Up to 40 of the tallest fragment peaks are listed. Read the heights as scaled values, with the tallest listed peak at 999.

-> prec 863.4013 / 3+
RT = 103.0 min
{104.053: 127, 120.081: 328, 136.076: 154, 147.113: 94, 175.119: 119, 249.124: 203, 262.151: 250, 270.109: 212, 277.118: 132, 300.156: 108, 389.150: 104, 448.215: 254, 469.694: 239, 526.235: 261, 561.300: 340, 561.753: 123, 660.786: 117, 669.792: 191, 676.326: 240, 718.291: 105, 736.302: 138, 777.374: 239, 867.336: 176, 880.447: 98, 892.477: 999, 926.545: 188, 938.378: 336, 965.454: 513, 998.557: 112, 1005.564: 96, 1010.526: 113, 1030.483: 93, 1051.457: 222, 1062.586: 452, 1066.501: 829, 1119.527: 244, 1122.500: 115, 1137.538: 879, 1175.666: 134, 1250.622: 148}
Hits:
1. MEQM[+15.9949]SLMALADTIATTSTDIGESR (probable)
2. M[+15.9949]EQMSLMALADTIATTSTDIGESR (unlikely)
The fragments leave the site open.
Theoretical neutral mass: 2587.1816 Da
Matched intensity: 56%
Protein: DmX-like protein 1 (DMXL1, Q9Y485)
Location: 1504-1527
Taxon: Homo sapiens
Neutral mass: 2587.182 Da
Identified fragments for the leading candidate: 175.119 -> y1 | 262.151 -> y2 | 448.215 -> y4 | 561.300 -> y5 | 676.326 -> y6 | 777.374 -> y7 | 965.454 -> y9 | 1066.501 -> y10 | 1137.538 -> y11 | 1250.622 -> y12 | 389.150 -> b3 | 736.302 -> b6 | 867.336 -> b7 | 938.378 -> b8 | 1051.457 -> b9 | 1122.500 -> b10 | 1119.527 -> y11-H2O | 718.291 -> b6-H2O | 300.156 -> LAD internal | 104.053 -> M immonium

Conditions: Source species: Homo sapiens. The sample: material: kidney tissue; method: LC-MS/MS, Q Exactive HF. The sample was digested using trypsin. Fragmentation was done with HCD.